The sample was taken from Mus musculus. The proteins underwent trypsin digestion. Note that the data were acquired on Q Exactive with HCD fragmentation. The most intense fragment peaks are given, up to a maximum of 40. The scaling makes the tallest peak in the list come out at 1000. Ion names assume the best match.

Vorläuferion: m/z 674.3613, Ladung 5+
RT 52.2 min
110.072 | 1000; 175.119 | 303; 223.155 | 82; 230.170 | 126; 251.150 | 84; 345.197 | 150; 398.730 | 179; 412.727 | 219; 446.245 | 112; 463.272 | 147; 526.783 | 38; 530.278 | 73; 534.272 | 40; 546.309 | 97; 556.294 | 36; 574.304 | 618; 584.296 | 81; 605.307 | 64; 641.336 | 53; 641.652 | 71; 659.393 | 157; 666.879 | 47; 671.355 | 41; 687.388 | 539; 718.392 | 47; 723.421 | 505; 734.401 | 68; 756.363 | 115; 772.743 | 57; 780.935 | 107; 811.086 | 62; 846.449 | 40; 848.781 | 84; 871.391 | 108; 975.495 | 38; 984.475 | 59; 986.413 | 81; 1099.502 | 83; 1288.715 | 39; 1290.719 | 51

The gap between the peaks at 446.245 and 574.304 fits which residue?
Observed difference: 128.059. Matching residue: glutamine (Q). Residue mass: 128.059.

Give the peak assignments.
175.119 (y1 +R), 534.272 (y4 +MVE), 605.307 (y5 +A), 718.392 (y6 +L), 846.449 (y7 +Q), 975.495 (y8 +E), 666.879 (y9(2+) +K(tmt)), 723.421 (y10(2+) +L), 780.935 (y11(2+) +D), 734.401 (y17(3+)), 772.743 (y18(3+) +D), 811.086 (y19(3+) +D), 848.781 (y20(3+) +L), 345.197 (b1 +(tmt)-D), 446.245 (b2 +T), 574.304 (b3 +Q), 687.388 (b4 +L), 412.727 (b5(2+) +H), 526.783 (b7(2+) +LD), 584.296 (b8(2+) +D), 641.652 (b15(3+)), 556.294 (b3-H2O), 546.309 (a3), 659.393 (a4), 223.155 (int(LH-CO)), 251.150 (int(LH)), 110.072 (Imm-H), 230.170 (whole tag)

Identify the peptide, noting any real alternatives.
(tmt)-DTQLHLDDALRGQDDLK(tmt)EQLAMVER (0.99)

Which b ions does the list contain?
b1, b2, b3, b4, b5, b7, b8 and b15.

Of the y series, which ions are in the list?
y1, y4, y5, y6, y7, y8, y9, y10, y11, y17, y18, y19 and y20.

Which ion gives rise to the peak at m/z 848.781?
What appears at m/z 848.781 is y20(3+), namely the last 20 residues (LDDALRGQDDLKEQLAMVER), charge 3+.

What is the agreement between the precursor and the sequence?
Referenced to the computed m/z of 674.3594, the error is +2.8 ppm.